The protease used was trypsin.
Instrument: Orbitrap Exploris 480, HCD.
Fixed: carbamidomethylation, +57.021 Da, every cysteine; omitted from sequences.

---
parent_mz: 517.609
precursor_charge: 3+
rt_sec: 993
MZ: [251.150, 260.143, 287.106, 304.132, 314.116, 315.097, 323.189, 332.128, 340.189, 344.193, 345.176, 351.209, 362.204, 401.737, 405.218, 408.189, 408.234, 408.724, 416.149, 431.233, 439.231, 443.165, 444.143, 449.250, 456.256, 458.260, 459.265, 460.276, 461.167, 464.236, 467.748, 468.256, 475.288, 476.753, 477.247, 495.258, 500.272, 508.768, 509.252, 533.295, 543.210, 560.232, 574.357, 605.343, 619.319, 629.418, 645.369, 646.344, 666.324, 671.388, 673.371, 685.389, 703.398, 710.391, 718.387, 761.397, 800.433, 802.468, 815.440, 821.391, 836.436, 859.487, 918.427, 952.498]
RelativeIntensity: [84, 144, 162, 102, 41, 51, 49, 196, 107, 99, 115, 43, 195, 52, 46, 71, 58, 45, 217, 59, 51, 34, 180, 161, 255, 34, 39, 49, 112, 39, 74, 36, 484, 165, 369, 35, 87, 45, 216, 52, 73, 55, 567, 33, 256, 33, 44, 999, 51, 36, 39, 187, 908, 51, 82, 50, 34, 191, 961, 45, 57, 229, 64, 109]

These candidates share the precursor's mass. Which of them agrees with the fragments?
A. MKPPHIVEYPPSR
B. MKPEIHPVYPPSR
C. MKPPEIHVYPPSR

B: MKPEIHPVYPPSR. Matching the b and y ions to the spectrum gives 5 for A, 10 for B and 6 for C.

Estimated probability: 0.99
Assigned peaks: y11++ 646.344, y7 815.440, PEIH internal 477.247, y5 619.319, y4 456.256, y8++ 476.753, b2 260.143, y8 952.498, PEI internal 340.189, y6 718.387, y8-H2O++ 467.748, y11+++ 431.233, y9++ 533.295, y12++ 710.391, y4-NH3 439.231, PEIHPV internal 673.371